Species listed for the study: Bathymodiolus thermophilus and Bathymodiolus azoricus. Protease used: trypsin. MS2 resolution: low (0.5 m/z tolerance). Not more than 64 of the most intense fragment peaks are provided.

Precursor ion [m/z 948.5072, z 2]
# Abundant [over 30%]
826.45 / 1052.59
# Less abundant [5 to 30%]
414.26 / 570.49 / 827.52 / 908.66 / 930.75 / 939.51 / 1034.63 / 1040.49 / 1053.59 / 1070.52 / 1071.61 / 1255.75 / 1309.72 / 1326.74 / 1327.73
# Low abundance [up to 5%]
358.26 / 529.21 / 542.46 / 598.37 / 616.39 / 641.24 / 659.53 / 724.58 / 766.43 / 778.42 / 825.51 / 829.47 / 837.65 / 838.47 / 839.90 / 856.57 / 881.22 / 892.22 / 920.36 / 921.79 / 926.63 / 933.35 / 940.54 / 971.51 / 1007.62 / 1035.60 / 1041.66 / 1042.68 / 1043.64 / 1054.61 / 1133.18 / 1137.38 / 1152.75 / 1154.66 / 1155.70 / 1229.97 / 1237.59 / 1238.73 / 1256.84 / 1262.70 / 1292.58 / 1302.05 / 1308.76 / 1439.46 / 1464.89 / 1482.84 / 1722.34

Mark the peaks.
| m/z | ion |
|---|---|
| 414.26 | y4 |
| 529.21 | y5 +D |
| 616.39 | y6 +S |
| 826.45 | y8 +PL |
| 1040.49 | y10 +TI |
| 1154.66 | y11 +N |
| 1255.75 | y12 +T |
| 1326.74 | y13 +A |
| 358.26 | b3 +LDE |
| 641.24 | b6 +LVA |
| 856.57 | b8 +TN |
| 1070.52 | b10 +TI |
| 1482.84 | b14 |
| 598.37 | y6-H2O |
| 1237.59 | y12-H2O |
| 1238.73 | y12-NH3 |
| 1308.76 | y13-H2O |
| 1309.72 | y13-NH3 |
| 1052.59 | b10-H2O |
| 1262.70 | b12-H2O |
| 1464.89 | b14-H2O |
| 542.46 | a5 |
| 827.52 | y8 13C |
| 1041.66 | y10 13C |
| 1071.61 | b10 13C |
| 1155.70 | y11 13C |
| 1256.84 | y12 13C |
| 1327.73 | y13 13C |

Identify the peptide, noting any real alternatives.
LDELVATNTIPLSDPAAR
How sure: secure, 99%